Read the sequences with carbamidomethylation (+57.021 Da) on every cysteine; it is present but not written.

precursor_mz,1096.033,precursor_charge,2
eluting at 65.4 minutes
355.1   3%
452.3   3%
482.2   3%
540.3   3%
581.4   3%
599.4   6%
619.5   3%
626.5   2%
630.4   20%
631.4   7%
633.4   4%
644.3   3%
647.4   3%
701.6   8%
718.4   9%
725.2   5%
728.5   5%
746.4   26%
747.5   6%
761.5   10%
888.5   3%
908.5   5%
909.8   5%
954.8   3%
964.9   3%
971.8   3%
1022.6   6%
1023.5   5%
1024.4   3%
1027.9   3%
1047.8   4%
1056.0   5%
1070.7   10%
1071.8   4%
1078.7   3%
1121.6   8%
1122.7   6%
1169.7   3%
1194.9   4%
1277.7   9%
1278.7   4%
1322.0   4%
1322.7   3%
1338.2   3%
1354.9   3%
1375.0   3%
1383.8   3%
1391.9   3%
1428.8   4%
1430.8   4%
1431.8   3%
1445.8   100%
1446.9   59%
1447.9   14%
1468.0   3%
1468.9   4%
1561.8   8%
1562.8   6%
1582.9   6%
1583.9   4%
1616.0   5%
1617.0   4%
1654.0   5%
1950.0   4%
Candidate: VFEEAGLPAGVVNFMPCEPK [99%]
Calculated mass: 2190.0489 Da | Protein: Multifunctional fusion protein (Tb10.70.4280, Q38BS5) | Residues: 236-255 | Organism: Trypanosoma brucei | Order taken from the database: V1-A5, P8-A9, G10-V11, N13-F14, P16-K20
Fragment ions:
630.4 y5
631.4 y5 iso1
633.4 b6
718.4 a7
728.5 b7-H2O
746.4 b7
747.5 b7 iso1
761.5 y6
1022.6 y8
1023.5 y8 iso1
1070.7 b11
1071.8 b11 iso1
1121.6 y9
1122.7 y9 iso1
1169.7 b12
1277.7 y11
1278.7 y11 iso1
1428.8 y13-NH3
1430.8 b14
1431.8 b14 iso1
1445.8 y13
1446.9 y13 iso1
1561.8 b15
1562.8 b15 iso1
1616.0 y15
1617.0 y15 iso1

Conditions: Sampled organism(s): Trypanosoma brucei brucei TREU927. The sample: strain: TREU927; material: affinity-purified mitoribosomal small subunit assembly intermediate. Protein cleavage by trypsin. The spectra were recorded on LTQ Orbitrap Elite. The fragment scans are low resolution (about ±0.5 m/z).